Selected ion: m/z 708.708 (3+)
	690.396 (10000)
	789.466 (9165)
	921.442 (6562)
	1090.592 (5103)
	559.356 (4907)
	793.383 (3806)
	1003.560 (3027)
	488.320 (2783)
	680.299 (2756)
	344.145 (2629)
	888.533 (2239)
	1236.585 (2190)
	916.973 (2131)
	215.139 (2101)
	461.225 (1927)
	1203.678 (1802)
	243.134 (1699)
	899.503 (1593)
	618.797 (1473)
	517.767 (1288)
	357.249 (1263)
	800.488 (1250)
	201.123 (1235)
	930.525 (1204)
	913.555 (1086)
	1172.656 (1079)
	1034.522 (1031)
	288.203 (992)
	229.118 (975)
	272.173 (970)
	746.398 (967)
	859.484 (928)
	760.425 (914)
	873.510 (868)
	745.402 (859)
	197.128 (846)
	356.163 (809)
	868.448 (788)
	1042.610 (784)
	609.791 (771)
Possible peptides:
- VQ(deam)HQDALQISDVVMASLLR - 80%
- VQHQ(deam)DALQISDVVMASLLR - 20%
Ions assigned (best match):
288.203 → y2 +LR
488.320 → y4 +SL
559.356 → y5 +A
690.396 → y6 +M
789.466 → y7 +V
888.533 → y8 +V
1003.560 → y9 +D
1090.592 → y10 +S
1203.678 → y11 +I
229.118 → b2 +VQ(deam)
680.299 → b6
793.383 → b7 +L
921.442 → b8 +Q
461.225 → b8 2+
1034.522 → b9 +I
517.767 → b9 2+
1236.585 → b11 +SD
618.797 → b11 2+
609.791 → b11-H2O 2+
201.123 → a2

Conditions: The sample originates from Homo sapiens. Sample conditions: run type: fraction series; material: cell lysate tryptic digest; method: 2D SCX-RP UHPLC-MS/MS, long gradients; fraction: SCX 50 mM salt step. Enzyme: trypsin. The spectra were recorded with HCD fragmentation.